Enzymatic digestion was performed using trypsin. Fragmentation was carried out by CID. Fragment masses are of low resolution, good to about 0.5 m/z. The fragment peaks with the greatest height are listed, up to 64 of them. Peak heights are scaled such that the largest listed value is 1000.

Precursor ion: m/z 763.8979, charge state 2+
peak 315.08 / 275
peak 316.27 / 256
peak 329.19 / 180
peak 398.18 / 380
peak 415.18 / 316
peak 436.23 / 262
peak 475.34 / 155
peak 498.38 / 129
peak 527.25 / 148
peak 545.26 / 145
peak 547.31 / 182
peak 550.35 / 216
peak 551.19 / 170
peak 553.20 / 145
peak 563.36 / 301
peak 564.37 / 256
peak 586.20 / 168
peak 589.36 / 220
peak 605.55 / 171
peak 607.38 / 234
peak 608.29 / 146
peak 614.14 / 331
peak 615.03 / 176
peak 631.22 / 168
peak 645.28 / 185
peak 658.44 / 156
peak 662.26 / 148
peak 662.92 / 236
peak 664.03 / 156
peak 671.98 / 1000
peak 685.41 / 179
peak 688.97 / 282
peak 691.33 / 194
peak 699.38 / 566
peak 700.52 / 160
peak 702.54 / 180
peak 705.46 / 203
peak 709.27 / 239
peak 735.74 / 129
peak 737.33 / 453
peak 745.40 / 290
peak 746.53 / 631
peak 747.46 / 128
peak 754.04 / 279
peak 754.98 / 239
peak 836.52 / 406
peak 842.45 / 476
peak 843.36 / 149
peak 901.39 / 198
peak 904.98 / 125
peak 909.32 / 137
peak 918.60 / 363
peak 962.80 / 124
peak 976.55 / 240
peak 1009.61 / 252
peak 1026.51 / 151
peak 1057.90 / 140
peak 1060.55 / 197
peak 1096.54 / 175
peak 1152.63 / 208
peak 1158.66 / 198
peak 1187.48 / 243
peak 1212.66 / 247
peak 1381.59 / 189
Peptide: LAQGTDVSFGSFGLK
Confidence in the match: 0.99
Elemental formula: C69H107N17O22
Share of listed intensity explained: 16%
Backbone bonds with an ion: 4 of 14
Cleavage: one end was not made by the enzyme
Peaks accounted for:
y8 842.45
y13 2+ 671.98
b6 586.20
b7 +V 685.41
b10 +SFG 976.55
b9-H2O 901.39
y8 13C 843.36